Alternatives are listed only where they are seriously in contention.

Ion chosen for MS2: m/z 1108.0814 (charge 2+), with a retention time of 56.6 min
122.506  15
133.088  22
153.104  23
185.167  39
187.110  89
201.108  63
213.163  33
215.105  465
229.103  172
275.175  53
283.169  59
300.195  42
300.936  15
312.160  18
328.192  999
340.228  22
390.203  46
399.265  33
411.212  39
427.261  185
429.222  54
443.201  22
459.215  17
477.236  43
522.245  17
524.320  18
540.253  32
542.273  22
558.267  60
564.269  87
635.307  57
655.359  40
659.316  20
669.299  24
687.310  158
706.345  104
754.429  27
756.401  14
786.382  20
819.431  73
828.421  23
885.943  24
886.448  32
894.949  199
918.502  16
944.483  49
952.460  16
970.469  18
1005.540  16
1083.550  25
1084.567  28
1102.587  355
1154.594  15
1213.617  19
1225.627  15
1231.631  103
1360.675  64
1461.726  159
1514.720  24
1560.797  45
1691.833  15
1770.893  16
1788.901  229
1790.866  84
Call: DVIVPMVTEEPSVIAASSN[+0.9840]GAK
Confidence: secure
Modified residues: deamidation on N19 | Mass error: +17.7 ppm | Bond coverage: 18 of 21 | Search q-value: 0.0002 | Order not shown by the fragments: D1-V2, G20-K22
What each peak is: b3 at 328.192 | b2 at 215.105 | y12 at 1102.587 | y18 at 1788.901 | y18++ at 894.949 | b4 at 427.261 | internal PM at 229.103 | y15 at 1461.726 | internal PMVTEE at 687.310 | y8 at 706.345 | y13 at 1231.631 | a2 at 187.110 | y6 at 564.269 | y9 at 819.431 | y14 at 1360.675 | internal PM-CO at 201.108 | internal PMVTE at 558.267 | y7 at 635.307 | internal PMVT at 429.222 | y3 at 275.175 | y19++ at 944.483 | y4 at 390.203 | y16 at 1560.797 | y5 at 477.236 | a3 at 300.195 | b6 at 655.359 | internal VI-CO at 185.167 | internal VI at 213.163 | a4 at 399.265 | y18-H2O++ iso1 at 886.448 | b7 at 754.429 | y18-H2O++ at 885.943 | y13-H2O at 1213.617 | b5 at 524.320 | internal VTEE at 459.215 | y18-H2O at 1770.893 | y10 at 918.502 | y11 at 1005.540 | y17 at 1691.833

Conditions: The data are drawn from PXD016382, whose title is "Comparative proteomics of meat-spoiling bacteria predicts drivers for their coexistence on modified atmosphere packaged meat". The proteins were cleaved with trypsin. Instrument: Q Exactive HF-X, HCD.